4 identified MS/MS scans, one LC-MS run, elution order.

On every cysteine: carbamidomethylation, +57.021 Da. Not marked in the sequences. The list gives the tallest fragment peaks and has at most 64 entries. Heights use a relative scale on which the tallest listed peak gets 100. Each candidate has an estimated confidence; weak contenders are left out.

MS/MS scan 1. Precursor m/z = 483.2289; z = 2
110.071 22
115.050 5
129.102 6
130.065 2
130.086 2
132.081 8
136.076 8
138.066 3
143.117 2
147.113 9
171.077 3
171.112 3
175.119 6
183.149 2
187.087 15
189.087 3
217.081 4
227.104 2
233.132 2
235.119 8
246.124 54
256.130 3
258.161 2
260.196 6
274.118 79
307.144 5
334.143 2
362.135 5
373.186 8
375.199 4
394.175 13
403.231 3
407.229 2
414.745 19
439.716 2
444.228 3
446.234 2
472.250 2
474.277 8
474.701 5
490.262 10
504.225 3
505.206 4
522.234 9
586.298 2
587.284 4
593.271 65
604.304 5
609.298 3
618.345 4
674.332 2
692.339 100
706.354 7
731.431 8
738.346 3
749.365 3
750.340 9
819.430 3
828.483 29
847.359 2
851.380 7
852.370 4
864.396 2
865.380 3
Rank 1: SWVAQSCK 0.99
Mods: only the fixed ones
Observed mass: 964.443 Da
Assigned peaks:
m/z 129.102: y1-H2O+
m/z 130.086: y1-NH3+
m/z 143.117: int. VA-CO
m/z 147.113: y1+
m/z 171.112: int. VA
m/z 246.124: a2+
m/z 274.118: b2+
m/z 307.144: y2+
m/z 373.186: b3+
m/z 394.175: y3+
m/z 439.716: y7++
m/z 444.228: b4+
m/z 504.225: y4-H2O+
m/z 505.206: y4-NH3+
m/z 522.234: y4+
m/z 593.271: y5+
m/z 674.332: y6-H2O+
m/z 692.339: y6+

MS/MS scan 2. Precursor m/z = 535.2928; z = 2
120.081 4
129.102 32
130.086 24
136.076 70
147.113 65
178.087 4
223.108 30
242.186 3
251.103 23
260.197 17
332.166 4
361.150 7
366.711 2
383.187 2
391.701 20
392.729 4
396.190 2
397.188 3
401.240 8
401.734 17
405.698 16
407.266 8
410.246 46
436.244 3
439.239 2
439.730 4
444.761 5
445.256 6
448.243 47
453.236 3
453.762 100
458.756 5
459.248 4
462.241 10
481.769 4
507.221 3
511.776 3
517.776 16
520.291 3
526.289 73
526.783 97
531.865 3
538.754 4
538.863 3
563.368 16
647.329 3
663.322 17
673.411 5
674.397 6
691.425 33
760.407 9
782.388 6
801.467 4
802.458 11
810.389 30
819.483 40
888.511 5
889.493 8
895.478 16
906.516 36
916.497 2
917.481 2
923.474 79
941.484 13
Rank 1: YSQQRFLK 0.99
Mods: none
Observed mass: 1068.571 Da
Assigned peaks:
m/z 120.081: immonium F
m/z 129.102: y1-H2O+
m/z 130.086: y1-NH3+
m/z 136.076: immonium Y
m/z 147.113: y1+
m/z 223.108: a2+
m/z 242.186: y2-H2O+
m/z 251.103: b2+
m/z 260.197: y2+
m/z 332.166: b5++
m/z 361.150: b3-H2O+
m/z 397.188: b6-NH3++
m/z 401.734: y6-NH3++
m/z 405.698: b6++
m/z 407.266: y3+
m/z 410.246: y6++
m/z 444.761: y7-H2O++
m/z 453.236: b7-H2O++
m/z 453.762: y7++
m/z 462.241: b7++
m/z 507.221: b4+
m/z 526.289: precursor-H2O++
m/z 526.783: precursor-NH3++
m/z 563.368: y4+
m/z 663.322: b5+
m/z 674.397: y5-NH3+
m/z 691.425: y5+
m/z 802.458: y6-NH3+
m/z 810.389: b6+
m/z 819.483: y6+
m/z 888.511: y7-H2O+
m/z 889.493: y7-NH3+
m/z 895.478: a7+
m/z 906.516: y7+
m/z 923.474: b7+

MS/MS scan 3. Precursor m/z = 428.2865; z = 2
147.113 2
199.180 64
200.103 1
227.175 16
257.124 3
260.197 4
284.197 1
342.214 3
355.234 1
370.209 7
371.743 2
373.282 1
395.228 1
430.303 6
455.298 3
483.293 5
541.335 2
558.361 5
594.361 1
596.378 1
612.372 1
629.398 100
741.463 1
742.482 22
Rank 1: IIAQGLIK 0.99
Mods: none
Observed mass: 854.558 Da
Assigned peaks:
m/z 147.113: y1+
m/z 199.180: a2+
m/z 200.103: int. AQ
m/z 227.175: b2+
m/z 257.124: int. AQG
m/z 260.197: y2+
m/z 284.197: int. GLI
m/z 370.209: int. IAQG
m/z 371.743: y7++
m/z 373.282: y3+
m/z 430.303: y4+
m/z 455.298: a5+
m/z 483.293: b5+
m/z 541.335: y5-NH3+
m/z 558.361: y5+
m/z 596.378: b6+
m/z 612.372: y6-NH3+
m/z 629.398: y6+
m/z 742.482: y7+

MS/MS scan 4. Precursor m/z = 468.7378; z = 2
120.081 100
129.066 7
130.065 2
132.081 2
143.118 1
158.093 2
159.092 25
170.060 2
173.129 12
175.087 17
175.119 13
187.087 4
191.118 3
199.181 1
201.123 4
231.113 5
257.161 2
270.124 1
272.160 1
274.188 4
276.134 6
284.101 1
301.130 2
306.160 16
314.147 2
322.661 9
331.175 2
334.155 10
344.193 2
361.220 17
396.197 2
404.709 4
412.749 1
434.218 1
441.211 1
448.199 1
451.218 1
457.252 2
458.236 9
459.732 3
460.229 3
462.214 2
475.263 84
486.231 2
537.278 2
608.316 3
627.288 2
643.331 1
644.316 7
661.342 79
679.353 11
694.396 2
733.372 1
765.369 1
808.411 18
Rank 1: GAFWNSVR 0.99
Mods: none
Observed mass: 935.461 Da
Assigned peaks:
m/z 120.081: immonium F
m/z 129.066: b2+
m/z 158.093: y1-NH3+
m/z 159.092: immonium W
m/z 175.119: y1+
m/z 257.161: y2-NH3+
m/z 274.188: y2+
m/z 276.134: b3+
m/z 301.130: int. WN
m/z 306.160: int. FW-CO
m/z 322.661: y5-NH3++
m/z 331.175: y5++
m/z 334.155: int. FW
m/z 344.193: y3-NH3+
m/z 361.220: y3+
m/z 396.197: y6-NH3++
m/z 404.709: y6++
m/z 434.218: a4+
m/z 448.199: int. FWN
m/z 457.252: y4-H2O+
m/z 458.236: y4-NH3+
m/z 459.732: precursor-H2O++
m/z 460.229: precursor-NH3++
m/z 462.214: b4+
m/z 475.263: y4+
m/z 643.331: y5-H2O+
m/z 644.316: y5-NH3+
m/z 661.342: y5+
m/z 808.411: y6+

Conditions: Fragmentation mode: HCD. Sample: chemically synthesised peptides.